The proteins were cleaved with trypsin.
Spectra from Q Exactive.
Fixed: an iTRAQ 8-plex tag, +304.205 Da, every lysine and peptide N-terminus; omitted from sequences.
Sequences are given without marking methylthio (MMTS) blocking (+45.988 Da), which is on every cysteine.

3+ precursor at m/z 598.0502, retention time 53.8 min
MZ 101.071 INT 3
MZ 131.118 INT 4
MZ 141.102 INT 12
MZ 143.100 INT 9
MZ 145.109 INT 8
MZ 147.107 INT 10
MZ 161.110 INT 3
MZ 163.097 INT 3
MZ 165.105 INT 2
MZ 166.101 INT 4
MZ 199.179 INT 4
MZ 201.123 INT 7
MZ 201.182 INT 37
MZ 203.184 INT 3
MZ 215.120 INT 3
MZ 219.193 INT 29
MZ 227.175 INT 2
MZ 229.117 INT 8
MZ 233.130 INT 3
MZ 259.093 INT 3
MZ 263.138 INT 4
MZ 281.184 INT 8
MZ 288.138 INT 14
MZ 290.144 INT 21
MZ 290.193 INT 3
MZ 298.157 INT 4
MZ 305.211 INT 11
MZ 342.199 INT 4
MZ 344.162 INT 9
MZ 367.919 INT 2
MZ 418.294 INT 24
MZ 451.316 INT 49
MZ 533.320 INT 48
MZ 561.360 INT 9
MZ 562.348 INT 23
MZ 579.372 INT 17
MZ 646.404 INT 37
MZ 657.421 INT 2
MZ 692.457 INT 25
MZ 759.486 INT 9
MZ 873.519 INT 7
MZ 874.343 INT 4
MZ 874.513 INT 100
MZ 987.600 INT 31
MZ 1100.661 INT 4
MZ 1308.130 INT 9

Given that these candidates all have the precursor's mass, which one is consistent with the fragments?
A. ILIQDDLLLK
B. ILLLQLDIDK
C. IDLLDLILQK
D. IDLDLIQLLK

C - IDLLDLILQK.

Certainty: firm
Peak identities:
451.316: y1
579.372: y2
290.193: y2++
692.457: y3
418.294: b1
533.320: b2
646.404: b3
759.486: b4
874.513: b5
987.600: b6
561.360: y2-H2O
562.348: y2-NH3
199.179: LL-CO internal
201.123: DL-CO internal
227.175: LL internal
229.117: DL internal
342.199: DLL internal
101.071: immonium Q
305.211: intact tag